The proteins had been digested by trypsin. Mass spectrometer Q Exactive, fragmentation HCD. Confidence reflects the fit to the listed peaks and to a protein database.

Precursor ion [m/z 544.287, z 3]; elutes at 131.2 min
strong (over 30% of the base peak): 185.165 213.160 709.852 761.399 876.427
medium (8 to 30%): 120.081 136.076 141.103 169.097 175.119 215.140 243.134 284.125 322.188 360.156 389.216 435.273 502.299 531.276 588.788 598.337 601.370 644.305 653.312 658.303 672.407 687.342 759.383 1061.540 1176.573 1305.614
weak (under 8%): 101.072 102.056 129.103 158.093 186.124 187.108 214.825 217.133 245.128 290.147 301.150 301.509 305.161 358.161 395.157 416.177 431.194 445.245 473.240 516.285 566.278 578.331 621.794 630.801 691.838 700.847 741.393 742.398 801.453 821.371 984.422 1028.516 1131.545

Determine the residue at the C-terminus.
R (arginine).

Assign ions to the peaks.
175.119 (y1) | 322.188 (y2) | 435.273 (y3) | 598.337 (y4) | 761.399 (y5) | 876.427 (y6) | 1061.540 (y7) | 531.276 (y7(2+)) | 1176.573 (y8) | 588.788 (y8(2+)) | 1305.614 (y9) | 653.312 (y9(2+)) | 709.852 (y10(2+)) | 759.383 (y11(2+)) | 213.160 (b2) | 158.093 (y1-17) | 305.161 (y2-17) | 644.305 (y9-18(2+)) | 700.847 (y10-18(2+)) | 185.165 (a2) | 215.140 (int LE-28) | 243.134 (int LE) | 301.150 (int DK(+57.02)) | 358.161 (int LED) | 416.177 (int DK(+57.02)D) | 102.056 (immonium E) | 120.081 (immonium F) | 136.076 (immonium Y)

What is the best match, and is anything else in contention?
IVLEDK(+57.02)DYYLFR (very likely, 90%)

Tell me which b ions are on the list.
b2.

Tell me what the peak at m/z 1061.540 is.
m/z 1061.540 = y7; the last 7 residues (KDYYLFR), charge 1+.

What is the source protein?
10 kDa heat shock protein, mitochondrial (HSPE1, A0A8V0YR61, Gallus gallus), residues 225 to 236 (not unique: other genes encoding it, 1).

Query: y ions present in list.
y1, y2, y3, y4, y5, y6, y7, y8, y9, y10 and y11.